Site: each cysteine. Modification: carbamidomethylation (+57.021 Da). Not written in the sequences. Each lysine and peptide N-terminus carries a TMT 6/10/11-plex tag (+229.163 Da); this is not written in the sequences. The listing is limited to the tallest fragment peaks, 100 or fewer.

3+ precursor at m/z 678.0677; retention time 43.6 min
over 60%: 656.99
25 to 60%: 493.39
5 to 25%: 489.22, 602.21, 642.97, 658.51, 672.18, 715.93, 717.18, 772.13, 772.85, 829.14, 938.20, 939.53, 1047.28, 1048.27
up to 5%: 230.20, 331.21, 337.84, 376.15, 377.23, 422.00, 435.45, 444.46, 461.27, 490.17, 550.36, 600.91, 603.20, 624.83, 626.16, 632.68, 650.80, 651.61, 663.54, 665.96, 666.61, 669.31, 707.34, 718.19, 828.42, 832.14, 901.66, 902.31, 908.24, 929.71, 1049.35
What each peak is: y1 = 376.15, y2 = 489.22, y3 = 602.21, y4 = 717.18, y8 = 1047.28, b2^2 = 337.84, b5^2 = 493.39, b8^2 = 600.91, b9^2 = 658.51, b10^2 = 715.93, b11^2 = 772.13, b12^2 = 829.14, p-H2O^3 = 672.18, y1 13C = 377.23, y2 13C = 490.17, y3 13C = 603.20, y4 13C = 718.19, y8 13C = 1048.27
Best candidate: SKPVDGGTDDIIK (high)
PTMs: only the fixed ones | Elemental formula: C81[13C]12H157N18[15N]3O28 | Monoisotopic mass: 2031.1821 Da | Bond coverage: 7 of 12 | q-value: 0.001 | Measured neutral mass: 2031.181 Da | Order not shown by the fragments: S1-K2, P3-D5, G6-T8

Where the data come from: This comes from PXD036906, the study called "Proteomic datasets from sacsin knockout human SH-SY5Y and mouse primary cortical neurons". Species of origin: Mus musculus. For digestion, trypsin was used. These are CID spectra. Expect fragment mass errors of up to 0.5 m/z.